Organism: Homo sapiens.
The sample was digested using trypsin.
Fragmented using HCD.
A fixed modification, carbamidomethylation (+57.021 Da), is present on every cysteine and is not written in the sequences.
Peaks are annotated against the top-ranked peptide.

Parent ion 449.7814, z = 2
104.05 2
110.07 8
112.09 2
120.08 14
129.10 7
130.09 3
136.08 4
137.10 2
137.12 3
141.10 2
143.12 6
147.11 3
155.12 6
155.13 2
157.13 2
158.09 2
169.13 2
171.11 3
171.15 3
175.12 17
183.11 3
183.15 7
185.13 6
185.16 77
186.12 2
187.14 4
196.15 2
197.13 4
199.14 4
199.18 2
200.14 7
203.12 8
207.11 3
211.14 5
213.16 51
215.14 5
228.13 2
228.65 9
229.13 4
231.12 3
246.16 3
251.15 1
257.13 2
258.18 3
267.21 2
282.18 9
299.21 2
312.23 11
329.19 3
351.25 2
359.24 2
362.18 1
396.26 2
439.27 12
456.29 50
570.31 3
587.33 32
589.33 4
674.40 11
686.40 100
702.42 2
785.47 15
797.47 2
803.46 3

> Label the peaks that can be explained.
mz,ion
175.12,y(1)
246.16,y(2)
359.24,y(3)
456.29,y(4)
228.65,y(4)^2
587.33,y(5)
686.40,y(6)
785.47,y(7)
213.16,b(2)
312.23,b(3)
158.09,y(1)-17
229.13,y(2)-17
439.27,y(4)-17
570.31,y(5)-17
185.16,a(2)
157.13,IA-28 internal
171.15,VV-28 internal
183.15,PI-28 internal
185.13,IA internal
199.14,VV internal
203.12,VM-28 internal
211.14,PI internal
231.12,VM internal
282.18,PIA internal
104.05,imm. M
112.09,imm. R-17

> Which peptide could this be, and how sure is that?
1. IVVMPIAR: 99%

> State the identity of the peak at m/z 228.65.
Peak m/z 228.65 -> y(4)^2: the last 4 residues (PIAR), charge 2+.

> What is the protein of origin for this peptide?
Histone deacetylase 7 (HDAC7, Q8WUI4), residues 780 to 787.

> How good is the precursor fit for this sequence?
Taking 449.7808 as the calculated m/z, the error equals +1.4 ppm.